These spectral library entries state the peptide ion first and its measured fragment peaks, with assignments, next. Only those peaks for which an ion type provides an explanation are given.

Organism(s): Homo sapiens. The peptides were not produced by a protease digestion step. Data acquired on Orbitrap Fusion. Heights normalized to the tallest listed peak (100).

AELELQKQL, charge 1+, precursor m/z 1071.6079
```text
173.093, 5 a2
201.087, 58 b2
215.140, 5 int(EL-CO)
225.125, 11 int(EL-H2O)
242.151, 48 y2-H2O
243.135, 74 int(EL)
257.162, 22 int(QK)
260.161, 19 y2
314.172, 60 b3
354.170, 8 int(ELE-H2O)
356.220, 19 int(LEL)
372.178, 15 int(ELE)
385.221, 11 int(QKQ)
388.258, 31 y3
415.221, 29 a4
425.205, 29 b4-H2O
443.214, 100 b4
498.305, 24 y4-H2O
499.291, 24 y4-NH3
516.318, 8 y4
528.305, 12 a5
538.287, 14 b5-H2O
556.299, 43 b5
684.359, 11 b6
922.502, 15 b8-H2O
923.484, 16 b8-NH3
940.517, 39 b8
1054.583, 9 prec-NH3
```
Assignment confidence: firm

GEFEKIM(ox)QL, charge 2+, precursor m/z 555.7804
```text
102.055, 14 immonium E
120.081, 100 immonium F
132.102, 14 y1
159.076, 74 a2
187.072, 41 b2
242.151, 24 y2-H2O
243.134, 25 y2-NH3
249.124, 17 int(EF-CO)
260.160, 7 y2
261.127, 6 int(IM(ox))
277.118, 20 int(EF)
405.214, 12 int(FEK)
407.195, 11 y3
503.254, 8 y4-NH3
518.301, 26 int(FEKI)
584.377, 16 y5-CH4SO
631.349, 22 y5-NH3
648.376, 22 y5
686.352, 15 b6-H2O
704.361, 22 b6
713.419, 14 y6-CH4SO
760.396, 31 y6-NH3
777.415, 21 y6
787.399, 22 b7-CH4SO
860.487, 19 y7-CH4SO
915.461, 7 b8-CH4SO
924.490, 29 y7
```
Assignment confidence: firm

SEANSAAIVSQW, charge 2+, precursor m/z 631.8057
```text
101.070, 25 immonium Q
159.092, 28 immonium W
186.088, 9 int(AN)
187.108, 10 int(VS)
189.087, 34 a2
199.072, 18 b2-H2O
201.087, 7 int(EA)
205.097, 60 y1
213.160, 9 int(IV)
216.098, 100 int(SQ)
217.082, 57 b2
230.114, 10 int(SAA)
255.109, 19 int(ANS-H2O)
273.120, 20 int(ANS)
288.119, 24 b3
297.156, 19 int(VSQ-H2O)
315.146, 55 y2-H2O
315.166, 8 int(VSQ)
316.130, 79 y2-NH3
333.156, 22 y2
343.198, 12 int(SAAI)
344.157, 25 int(ANSA)
384.153, 10 b4-H2O
402.162, 8 b4
403.162, 62 y3-NH3
420.190, 12 y3
489.195, 9 b5
542.221, 21 b6-H2O
543.207, 16 b6-NH3
560.232, 13 b6
613.258, 45 b7-H2O
614.243, 51 b7-NH3
726.346, 20 b8-H2O
727.331, 17 b8-NH3
744.355, 27 b8
```
Assignment confidence: firm

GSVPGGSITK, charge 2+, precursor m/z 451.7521
```text
127.050, 7 b2-H2O
129.103, 28 y1-H2O
130.087, 20 y1-NH3
145.061, 10 b2
147.113, 38 y1
212.104, 10 int(PGG)
226.119, 14 b3-H2O
248.161, 16 y2
299.136, 31 int(PGGS)
330.190, 35 y7^2
412.221, 12 int(PGGSI)
505.301, 12 y5
513.269, 5 int(PGGSIT)
544.311, 4 y6-H2O
562.321, 58 y6
641.362, 9 y7-H2O
659.374, 100 y7
```
Assignment confidence: firm